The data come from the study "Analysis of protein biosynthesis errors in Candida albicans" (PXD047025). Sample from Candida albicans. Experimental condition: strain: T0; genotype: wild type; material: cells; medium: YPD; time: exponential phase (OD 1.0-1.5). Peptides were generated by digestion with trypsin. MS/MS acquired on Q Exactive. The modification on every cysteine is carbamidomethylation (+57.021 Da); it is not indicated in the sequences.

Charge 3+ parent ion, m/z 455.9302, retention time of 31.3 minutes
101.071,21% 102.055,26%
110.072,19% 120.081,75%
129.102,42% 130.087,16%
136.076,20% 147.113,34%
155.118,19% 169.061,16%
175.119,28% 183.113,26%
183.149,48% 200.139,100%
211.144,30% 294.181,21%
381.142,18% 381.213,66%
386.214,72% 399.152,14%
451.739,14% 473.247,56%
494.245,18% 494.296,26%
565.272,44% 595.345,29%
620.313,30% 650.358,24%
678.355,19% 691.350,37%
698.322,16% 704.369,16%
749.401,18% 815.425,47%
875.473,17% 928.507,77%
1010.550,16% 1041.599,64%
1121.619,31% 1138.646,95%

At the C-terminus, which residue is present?
Lysine, written K.

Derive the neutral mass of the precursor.
1364.769 Da, where the mass equals 3 times (m/z − 1.00728).

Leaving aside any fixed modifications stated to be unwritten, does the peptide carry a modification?
None.

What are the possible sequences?
* NLPLLNNHFRK, probability 99%

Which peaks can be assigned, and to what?
mz,ion
110.072,H immonium
120.081,F immonium
129.102,y1-H2O
130.087,y1-NH3
147.113,y1
200.139,a2
815.425,y6
928.507,y7
1041.599,y8
1121.619,y9-NH3
1138.646,y9

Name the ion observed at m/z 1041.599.
The ion y8 gives the peak at m/z 1041.599; it corresponds to the last 8 residues (LLNNHFRK), charge 1+.

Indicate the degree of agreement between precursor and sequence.
A theoretical m/z of 455.9298 puts the error at +0.8 ppm.

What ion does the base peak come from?
m/z 200.139 is assigned as a2, that is, the first 2 residues (NL), charge 1+, minus CO.

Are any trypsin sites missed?
Count: 1. Location: after R10.